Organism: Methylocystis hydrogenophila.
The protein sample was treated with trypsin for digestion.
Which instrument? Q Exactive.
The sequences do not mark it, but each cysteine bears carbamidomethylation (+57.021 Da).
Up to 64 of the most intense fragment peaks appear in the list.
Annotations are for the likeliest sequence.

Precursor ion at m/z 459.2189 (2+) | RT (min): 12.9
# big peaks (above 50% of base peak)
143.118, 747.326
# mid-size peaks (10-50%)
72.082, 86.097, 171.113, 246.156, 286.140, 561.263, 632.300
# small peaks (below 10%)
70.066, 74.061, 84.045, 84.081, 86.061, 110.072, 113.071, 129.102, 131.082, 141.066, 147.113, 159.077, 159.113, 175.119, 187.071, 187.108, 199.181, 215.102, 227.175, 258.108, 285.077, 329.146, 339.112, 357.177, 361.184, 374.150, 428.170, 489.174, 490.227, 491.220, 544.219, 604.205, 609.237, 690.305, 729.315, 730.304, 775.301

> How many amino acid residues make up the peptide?
Residues: 9.

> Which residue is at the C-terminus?
Arginine (R).

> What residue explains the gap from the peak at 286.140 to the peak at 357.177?
Observed 71.037, residue mass 71.037, matched to alanine (A).

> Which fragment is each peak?
y1 at 175.119, y2 at 246.156, y3 at 361.184, y4 at 490.227, y5 at 561.263, y6 at 632.300, y7 at 747.326, b2 at 171.113, b3 at 286.140, b4 at 357.177, y7-H2O at 729.315, y7-NH3 at 730.304, a2 at 143.118, DA-CO internal at 159.077, DA internal at 187.071, VD-CO internal at 187.108, VD internal at 215.102, DAA internal at 258.108, V immonium at 72.082, E-H2O immonium at 84.045

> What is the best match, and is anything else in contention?
AVDAAEDAR [very high]

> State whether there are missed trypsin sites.
Zero.